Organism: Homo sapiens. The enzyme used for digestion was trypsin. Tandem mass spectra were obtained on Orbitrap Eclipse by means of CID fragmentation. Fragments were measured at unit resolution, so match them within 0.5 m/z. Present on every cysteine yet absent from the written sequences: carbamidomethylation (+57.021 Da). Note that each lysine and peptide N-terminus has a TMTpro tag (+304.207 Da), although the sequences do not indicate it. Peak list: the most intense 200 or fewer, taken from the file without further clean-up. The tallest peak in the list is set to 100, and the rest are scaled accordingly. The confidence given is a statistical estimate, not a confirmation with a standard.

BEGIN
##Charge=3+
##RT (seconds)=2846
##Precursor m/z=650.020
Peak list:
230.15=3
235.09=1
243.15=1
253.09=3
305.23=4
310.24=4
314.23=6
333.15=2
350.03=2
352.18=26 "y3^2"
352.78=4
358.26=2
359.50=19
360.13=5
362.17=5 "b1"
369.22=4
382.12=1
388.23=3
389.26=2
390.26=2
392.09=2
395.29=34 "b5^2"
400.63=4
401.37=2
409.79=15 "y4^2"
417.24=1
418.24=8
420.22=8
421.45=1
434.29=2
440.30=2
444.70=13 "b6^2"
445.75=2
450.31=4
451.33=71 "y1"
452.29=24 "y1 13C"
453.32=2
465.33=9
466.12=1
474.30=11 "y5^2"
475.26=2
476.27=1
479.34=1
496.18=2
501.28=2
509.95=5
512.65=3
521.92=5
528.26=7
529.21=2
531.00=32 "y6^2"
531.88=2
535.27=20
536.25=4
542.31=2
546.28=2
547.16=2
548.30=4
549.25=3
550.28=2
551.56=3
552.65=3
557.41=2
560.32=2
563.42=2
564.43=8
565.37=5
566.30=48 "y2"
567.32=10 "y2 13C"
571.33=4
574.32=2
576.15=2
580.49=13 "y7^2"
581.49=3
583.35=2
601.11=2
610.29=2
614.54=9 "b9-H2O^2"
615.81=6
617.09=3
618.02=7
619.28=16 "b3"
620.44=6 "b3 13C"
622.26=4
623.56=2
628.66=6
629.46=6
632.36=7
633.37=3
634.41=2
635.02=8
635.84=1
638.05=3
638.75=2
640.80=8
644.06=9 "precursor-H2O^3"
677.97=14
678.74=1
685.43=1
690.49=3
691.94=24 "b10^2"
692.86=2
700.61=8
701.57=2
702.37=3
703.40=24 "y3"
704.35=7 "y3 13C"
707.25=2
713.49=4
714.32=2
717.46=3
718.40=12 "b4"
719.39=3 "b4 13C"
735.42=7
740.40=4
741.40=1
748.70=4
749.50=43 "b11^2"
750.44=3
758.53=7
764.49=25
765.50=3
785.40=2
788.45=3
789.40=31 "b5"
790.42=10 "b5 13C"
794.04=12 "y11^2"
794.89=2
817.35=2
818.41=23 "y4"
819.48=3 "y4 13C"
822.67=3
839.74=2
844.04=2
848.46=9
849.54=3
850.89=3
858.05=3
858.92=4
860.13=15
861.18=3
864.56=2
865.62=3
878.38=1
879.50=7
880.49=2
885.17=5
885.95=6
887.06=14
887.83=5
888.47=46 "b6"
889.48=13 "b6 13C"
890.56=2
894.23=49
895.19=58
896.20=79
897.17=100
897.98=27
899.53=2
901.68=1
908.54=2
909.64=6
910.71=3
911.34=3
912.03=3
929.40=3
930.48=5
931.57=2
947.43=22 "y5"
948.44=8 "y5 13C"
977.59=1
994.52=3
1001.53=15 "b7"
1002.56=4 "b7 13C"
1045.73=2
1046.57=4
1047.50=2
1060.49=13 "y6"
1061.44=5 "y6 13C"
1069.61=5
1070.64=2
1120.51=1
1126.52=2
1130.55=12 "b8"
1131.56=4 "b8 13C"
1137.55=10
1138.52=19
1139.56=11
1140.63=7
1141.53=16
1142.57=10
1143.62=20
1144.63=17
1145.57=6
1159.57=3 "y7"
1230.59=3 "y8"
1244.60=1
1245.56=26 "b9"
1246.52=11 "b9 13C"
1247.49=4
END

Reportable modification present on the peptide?
No modifications to list.

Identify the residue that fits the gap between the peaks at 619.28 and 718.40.
A gap of 99.12 fits valine (V), residue mass 99.07.

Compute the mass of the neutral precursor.
Computed: 1947.038 Da. Method: (m/z − 1.00728) × 3.

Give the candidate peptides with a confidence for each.
GPCVAVLEDHDK
Assignment confidence: high, 99%
Alternative assignments: none

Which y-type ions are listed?
y1, y2, y3, y4, y5, y6, y7, y8 and y11.

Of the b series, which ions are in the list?
b1, b3, b4, b5, b6, b7, b8, b9, b10 and b11.

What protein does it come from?
MTOR-associated protein MEAK7 (MEAK7, Q6P9B6), residues 290 to 301.